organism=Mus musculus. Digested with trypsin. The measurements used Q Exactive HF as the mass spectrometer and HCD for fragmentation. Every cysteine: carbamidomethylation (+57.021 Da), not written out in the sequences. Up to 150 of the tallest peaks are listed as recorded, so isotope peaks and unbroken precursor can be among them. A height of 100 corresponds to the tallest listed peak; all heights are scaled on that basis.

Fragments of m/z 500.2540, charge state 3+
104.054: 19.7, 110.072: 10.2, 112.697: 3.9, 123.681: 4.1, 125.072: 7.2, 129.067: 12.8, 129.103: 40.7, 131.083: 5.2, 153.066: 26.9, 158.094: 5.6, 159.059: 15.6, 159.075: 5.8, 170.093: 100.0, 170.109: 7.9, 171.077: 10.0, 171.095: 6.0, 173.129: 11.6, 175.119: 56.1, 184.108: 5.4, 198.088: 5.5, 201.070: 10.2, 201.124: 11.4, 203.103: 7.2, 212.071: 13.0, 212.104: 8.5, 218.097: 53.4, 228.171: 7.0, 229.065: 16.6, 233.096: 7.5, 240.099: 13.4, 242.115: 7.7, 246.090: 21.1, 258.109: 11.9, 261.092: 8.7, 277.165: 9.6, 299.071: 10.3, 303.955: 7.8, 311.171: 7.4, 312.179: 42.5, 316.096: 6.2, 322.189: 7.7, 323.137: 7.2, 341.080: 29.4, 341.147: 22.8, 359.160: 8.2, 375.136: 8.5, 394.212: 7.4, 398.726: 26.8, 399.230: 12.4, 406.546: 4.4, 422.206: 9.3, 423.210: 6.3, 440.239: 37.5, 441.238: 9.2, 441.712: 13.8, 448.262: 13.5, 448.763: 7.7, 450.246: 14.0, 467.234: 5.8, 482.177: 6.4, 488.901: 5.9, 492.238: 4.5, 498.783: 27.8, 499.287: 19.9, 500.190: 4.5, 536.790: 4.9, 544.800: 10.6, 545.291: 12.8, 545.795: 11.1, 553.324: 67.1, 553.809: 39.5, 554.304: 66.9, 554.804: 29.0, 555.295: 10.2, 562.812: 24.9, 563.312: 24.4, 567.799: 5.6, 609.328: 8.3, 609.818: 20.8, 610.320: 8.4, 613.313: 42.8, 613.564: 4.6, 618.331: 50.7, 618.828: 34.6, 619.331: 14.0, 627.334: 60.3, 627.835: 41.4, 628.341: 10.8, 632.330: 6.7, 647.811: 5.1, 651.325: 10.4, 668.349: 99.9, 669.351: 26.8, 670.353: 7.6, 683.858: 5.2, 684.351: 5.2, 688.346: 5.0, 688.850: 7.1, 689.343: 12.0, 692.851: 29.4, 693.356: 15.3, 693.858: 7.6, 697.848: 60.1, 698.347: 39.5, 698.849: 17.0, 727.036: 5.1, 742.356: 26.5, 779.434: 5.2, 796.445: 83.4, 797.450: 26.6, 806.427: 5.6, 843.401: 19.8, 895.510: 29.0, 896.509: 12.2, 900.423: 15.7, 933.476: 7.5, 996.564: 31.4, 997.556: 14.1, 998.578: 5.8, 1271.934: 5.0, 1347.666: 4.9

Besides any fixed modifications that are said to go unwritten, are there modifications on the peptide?
No.

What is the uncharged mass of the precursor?
By the relation M = (m/z − 1.00728) × 3, M is 1497.740 Da.

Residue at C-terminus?
Residue: arginine (R).

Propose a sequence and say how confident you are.
1. NMEQTVKDLQHR (very high, 99%)

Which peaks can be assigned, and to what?
668.35: y5, 796.45: y6, 553.32: y4, 554.30: y9-17^2+, 627.33: y10^2+, 175.12: y1, 218.10: a2, 618.33: y10-18^2+, 312.18: y2, 627.84: y10^2+ 13C, 553.81: y9-18^2+, 440.24: y3, 618.83: y10-18^2+ 13C, 996.56: y8, 692.85: y11^2+, 554.80: y9-17^2+ 13C, 895.51: y7, 398.73: y6^2+, 669.35: y5 13C, 797.45: y6 13C, 562.81: y9^2+, 563.31: y9^2+ 13C, 341.15: internal EQT-18, 246.09: b2, 104.05: Imm-M, 229.07: b2-17, 693.36: y11^2+ 13C, 619.33: y10-18^2+ 13C2, 448.26: y7^2+, 240.10: internal EQ-18, 399.23: y6^2+ 13C, 896.51: y7 13C, 258.11: internal EQ, 173.13: internal TV-28, 201.12: internal TV, 628.34: y10^2+ 13C2, 651.33: y5-17, 110.07: Imm-H, 277.17: y4^2+, 261.09: internal ME, 375.14: b3, 359.16: internal EQT, 448.76: y7^2+ 13C, 693.86: y11^2+ 13C2, 670.35: y5 13C2, 233.10: internal ME-28, 228.17: internal VK, 158.09: y1-17, 684.35: y11-17^2+, 683.86: y11-18^2+

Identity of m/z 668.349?
mz=668.349; ion=y5; description=the last 5 residues (DLQHR), charge 1+

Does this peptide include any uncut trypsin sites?
1, namely after K7.

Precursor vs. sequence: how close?
The error is +2.9 ppm, given a calculated m/z of 500.2525.